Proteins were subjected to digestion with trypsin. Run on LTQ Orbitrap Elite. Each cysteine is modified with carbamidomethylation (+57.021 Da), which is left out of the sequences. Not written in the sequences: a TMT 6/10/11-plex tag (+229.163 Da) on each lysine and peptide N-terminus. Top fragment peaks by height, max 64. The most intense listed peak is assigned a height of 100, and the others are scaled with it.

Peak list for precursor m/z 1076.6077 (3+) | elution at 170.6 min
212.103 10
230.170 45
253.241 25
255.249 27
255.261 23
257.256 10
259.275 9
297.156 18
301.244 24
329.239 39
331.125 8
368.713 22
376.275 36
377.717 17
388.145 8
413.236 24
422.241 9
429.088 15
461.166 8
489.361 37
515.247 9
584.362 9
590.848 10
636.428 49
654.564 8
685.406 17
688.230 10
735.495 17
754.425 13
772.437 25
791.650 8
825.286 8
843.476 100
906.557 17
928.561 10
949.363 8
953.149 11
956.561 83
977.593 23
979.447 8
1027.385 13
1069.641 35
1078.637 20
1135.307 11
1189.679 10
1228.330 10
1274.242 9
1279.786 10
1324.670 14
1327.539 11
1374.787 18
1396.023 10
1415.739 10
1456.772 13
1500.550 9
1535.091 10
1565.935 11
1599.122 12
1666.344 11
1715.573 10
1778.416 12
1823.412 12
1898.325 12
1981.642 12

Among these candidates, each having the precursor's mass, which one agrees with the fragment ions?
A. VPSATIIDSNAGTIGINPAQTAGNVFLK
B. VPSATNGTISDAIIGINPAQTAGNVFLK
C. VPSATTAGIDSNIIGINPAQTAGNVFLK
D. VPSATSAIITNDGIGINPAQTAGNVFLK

D - VPSATSAIITNDGIGINPAQTAGNVFLK.

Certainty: 99%
Labelled peaks: {"843.476": "b(7)", "956.561": "b(8)", "636.428": "y(3)", "230.170": "tag ion", "329.239": "b(1)", "489.361": "y(2)", "376.275": "y(1)", "1069.641": "b(9)", "772.437": "b(6)", "301.244": "a(1)", "977.593": "y(7)", "1078.637": "y(8)", "297.156": "internal PAQ", "1374.787": "y(11)", "685.406": "b(5)", "735.495": "y(4)", "906.557": "y(6)", "754.425": "b(6)-H2O", "1456.772": "b(13)", "928.561": "a(8)", "212.103": "internal NP", "1189.679": "y(9)-NH3", "515.247": "internal PSATSA", "584.362": "b(4)", "388.145": "internal TNDG", "331.125": "internal TND"}